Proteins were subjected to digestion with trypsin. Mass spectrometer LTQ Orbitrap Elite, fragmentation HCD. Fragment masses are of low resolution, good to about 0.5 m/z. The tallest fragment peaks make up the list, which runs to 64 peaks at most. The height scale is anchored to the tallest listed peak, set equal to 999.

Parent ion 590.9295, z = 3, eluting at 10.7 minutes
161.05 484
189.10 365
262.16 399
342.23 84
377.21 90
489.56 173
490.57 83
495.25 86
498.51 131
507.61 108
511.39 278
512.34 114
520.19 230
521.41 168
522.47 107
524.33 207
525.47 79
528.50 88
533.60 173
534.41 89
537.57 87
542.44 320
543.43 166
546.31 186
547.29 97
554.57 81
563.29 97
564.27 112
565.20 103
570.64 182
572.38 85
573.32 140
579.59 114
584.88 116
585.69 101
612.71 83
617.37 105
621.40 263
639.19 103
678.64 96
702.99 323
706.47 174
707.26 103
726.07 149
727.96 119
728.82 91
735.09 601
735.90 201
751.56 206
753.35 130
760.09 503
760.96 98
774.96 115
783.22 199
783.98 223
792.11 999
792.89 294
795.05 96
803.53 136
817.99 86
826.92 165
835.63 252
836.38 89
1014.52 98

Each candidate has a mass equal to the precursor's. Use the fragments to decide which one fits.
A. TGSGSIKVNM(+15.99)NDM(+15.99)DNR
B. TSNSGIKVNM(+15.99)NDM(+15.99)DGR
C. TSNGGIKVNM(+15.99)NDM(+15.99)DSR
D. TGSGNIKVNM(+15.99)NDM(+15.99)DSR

C
b and y ions matched to peaks: 4 for A, 7 for B, 13 for C and 11 for D.

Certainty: 99%
Identified fragments: y14++ 792.11; y13++ 735.09; a2 161.05; y2 262.16; b2 189.10; y10++ 621.40; y15++ 835.63; y4 524.33; y12++ 706.47; y6 753.35; y8++ 507.61; y5 639.19; y8 1014.52; y3 377.21; y14+++ 528.50; b4-H2O 342.23; y4 13C 525.47